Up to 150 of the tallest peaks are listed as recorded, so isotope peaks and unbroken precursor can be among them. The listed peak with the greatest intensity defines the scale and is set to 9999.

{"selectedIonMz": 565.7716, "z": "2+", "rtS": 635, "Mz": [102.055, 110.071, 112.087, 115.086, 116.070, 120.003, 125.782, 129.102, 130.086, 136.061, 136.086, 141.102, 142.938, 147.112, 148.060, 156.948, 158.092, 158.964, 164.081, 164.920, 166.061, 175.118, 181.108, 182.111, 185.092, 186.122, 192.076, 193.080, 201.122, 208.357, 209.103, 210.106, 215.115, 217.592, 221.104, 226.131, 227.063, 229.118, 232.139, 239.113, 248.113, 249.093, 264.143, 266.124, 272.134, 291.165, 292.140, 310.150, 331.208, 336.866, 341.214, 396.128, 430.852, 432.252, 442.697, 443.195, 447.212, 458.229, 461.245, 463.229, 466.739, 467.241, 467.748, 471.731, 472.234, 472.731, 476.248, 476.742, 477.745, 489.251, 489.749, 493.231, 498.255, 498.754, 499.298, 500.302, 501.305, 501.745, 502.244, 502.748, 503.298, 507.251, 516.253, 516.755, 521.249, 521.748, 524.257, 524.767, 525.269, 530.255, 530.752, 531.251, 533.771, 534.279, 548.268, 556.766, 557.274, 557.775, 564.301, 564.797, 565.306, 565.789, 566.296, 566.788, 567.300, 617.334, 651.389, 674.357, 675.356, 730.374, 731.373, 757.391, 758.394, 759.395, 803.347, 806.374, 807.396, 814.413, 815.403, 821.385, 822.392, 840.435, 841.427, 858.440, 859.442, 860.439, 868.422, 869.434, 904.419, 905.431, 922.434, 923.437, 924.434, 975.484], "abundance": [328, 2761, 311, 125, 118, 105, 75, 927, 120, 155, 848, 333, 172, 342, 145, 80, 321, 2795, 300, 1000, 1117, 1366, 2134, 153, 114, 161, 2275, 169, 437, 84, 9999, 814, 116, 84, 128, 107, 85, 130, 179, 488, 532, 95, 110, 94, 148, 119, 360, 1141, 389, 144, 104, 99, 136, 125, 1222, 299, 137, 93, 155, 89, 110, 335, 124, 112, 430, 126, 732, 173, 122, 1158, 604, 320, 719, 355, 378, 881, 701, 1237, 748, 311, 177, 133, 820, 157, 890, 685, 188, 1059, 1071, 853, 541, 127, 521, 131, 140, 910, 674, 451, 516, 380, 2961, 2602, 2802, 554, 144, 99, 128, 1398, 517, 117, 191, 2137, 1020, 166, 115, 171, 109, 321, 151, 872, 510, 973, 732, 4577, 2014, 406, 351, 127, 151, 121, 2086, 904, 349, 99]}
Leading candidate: AHTM(+15.99)GNATVGR
Estimated probability: 99%
Mods: oxidation on M4; Theoretical neutral mass: 1129.5298 Da; Mass error: -1.1 ppm; Intensity explained: 51%; Protein: Lamina-associated polypeptide 2, isoform alpha (TMPO, P42166); Position in protein: 640-650; Neutral mass: 1129.529 Da
Peak annotations: 175.118 is y1+, 232.139 is y2+, 331.208 is y3+, 432.252 is y4+, 503.298 is y5+, 617.334 is y6+, 674.357 is y7+, 821.385 is y8+, 922.434 is y9+, 530.255 is y10++, 209.103 is b2+, 310.150 is b3+, 158.092 is y1-NH3+, 215.115 is y2-NH3+, 757.391 is y8-CH4SO+, 858.440 is y9-CH4SO+, 904.419 is y9-H2O+, 498.255 is y10-CH4SO++, 521.249 is y10-H2O++, 292.140 is b3-H2O+, 181.108 is a2+, 533.771 is parent-CH4SO++, 556.766 is parent-H2O++, 201.122 is internal TV, 221.104 is internal HT-H2O, 239.113 is internal HT, 110.071 is Imm-H, 112.087 is Imm-R-NH3, 182.111 is a2+ isotope, 210.106 is b2+ isotope, 498.754 is y10-CH4SO++ isotope, 521.748 is y10-H2O++ isotope, 530.752 is y10++ isotope, 531.251 is y10++ 2nd isotope, 675.356 is y7+ isotope, 758.394 is y8-CH4SO+ isotope, 759.395 is y8-CH4SO+ 2nd isotope, 822.392 is y8+ isotope, 859.442 is y9-CH4SO+ isotope, 860.439 is y9-CH4SO+ 2nd isotope, 923.437 is y9+ isotope, 924.434 is y9+ 2nd isotope

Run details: The sample under study is from Homo sapiens. Sample conditions: run type: fraction series; strain: HCCLM3; material: cells; health: hepatocellular carcinoma; method: Q Exactive, data-dependent LC-MS/MS. The experiment used HCD for fragmentation.